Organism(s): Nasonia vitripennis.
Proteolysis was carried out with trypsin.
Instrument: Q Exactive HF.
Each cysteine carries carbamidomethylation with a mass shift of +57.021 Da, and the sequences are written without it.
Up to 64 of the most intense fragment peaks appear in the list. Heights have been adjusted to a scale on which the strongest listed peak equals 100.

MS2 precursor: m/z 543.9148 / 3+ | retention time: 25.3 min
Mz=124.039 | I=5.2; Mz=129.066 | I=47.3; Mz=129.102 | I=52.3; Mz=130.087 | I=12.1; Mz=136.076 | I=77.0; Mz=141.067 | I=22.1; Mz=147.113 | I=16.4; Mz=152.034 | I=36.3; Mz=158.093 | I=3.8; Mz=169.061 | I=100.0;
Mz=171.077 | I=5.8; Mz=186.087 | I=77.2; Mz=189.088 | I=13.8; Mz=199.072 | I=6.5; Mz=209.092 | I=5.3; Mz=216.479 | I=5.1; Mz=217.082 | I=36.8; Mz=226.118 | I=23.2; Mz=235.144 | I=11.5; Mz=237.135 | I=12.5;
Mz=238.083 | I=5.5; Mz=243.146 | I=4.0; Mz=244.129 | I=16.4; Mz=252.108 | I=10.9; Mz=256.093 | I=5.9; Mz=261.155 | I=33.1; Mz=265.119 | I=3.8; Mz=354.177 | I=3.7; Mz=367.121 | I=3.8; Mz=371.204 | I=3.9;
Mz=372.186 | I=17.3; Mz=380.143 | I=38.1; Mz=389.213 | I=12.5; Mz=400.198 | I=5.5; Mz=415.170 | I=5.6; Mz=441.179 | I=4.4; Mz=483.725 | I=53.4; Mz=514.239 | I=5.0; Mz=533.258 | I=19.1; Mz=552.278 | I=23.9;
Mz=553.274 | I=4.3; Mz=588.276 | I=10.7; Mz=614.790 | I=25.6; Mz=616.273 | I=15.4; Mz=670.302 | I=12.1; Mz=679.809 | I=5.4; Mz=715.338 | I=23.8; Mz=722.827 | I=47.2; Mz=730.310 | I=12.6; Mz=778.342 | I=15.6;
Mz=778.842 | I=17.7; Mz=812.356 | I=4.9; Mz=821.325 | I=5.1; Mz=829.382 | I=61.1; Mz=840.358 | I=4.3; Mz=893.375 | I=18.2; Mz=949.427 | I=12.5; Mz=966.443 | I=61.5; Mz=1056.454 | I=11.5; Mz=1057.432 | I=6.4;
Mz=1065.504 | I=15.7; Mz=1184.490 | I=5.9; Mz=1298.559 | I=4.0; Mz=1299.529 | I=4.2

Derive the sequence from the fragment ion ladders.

Precursor at m/z 543.9148 and 3+, hence neutral mass 1628.723 Da.

y ladder, read from the C-terminal end, beginning with water plus a proton (19.018):
y1 147.113: +128.095 = K
y2 261.155: +114.042 = N
y3 389.213: +128.058 = Q
y4 552.278: +163.065 = Y
y5 715.338: +163.060 = Y
y6 829.382: +114.044 = N
y7 966.443: +137.061 = H
y8 1065.504: +99.061 = V
Intact peptide (MH+) less the final y ion: 564.23 = an unread stretch

Putting the steps together: [564.23]VHNYYQNK. This is not a full sequence.

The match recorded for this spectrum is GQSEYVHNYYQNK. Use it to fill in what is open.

- GQSEY: calculated 564.218, observed 564.23
The peptide's calculated mass is 1628.722 Da.

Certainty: 0.99
Peak annotations: 147.11 y1; 261.16 y2; 389.21 y3; 552.28 y4; 715.34 y5; 829.38 y6; 966.44 y7; 483.73 y7++; 1065.50 y8; 533.26 y8++; 614.79 y9++; 722.83 y11++; 186.09 b2; 129.10 y1-H2O; 130.09 y1-NH3; 243.15 y2-H2O; 244.13 y2-NH3; 371.20 y3-H2O; 372.19 y3-NH3; 812.36 y6-NH3; 949.43 y7-NH3; 670.30 y10-H2O++; 778.34 y12-NH3++; 169.06 b2-NH3; 256.09 b3-NH3; 158.09 a2; 189.09 int SE-CO; 199.07 int SE-H2O; 217.08 int SE; 237.14 int VH; 252.11 int HN; 380.14 int SEY; 400.20 int YVH; 415.17 int HNY; 441.18 int NYY; 514.24 int YVHN; 136.08 imm. Y; 778.84 y12-NH3++ isotope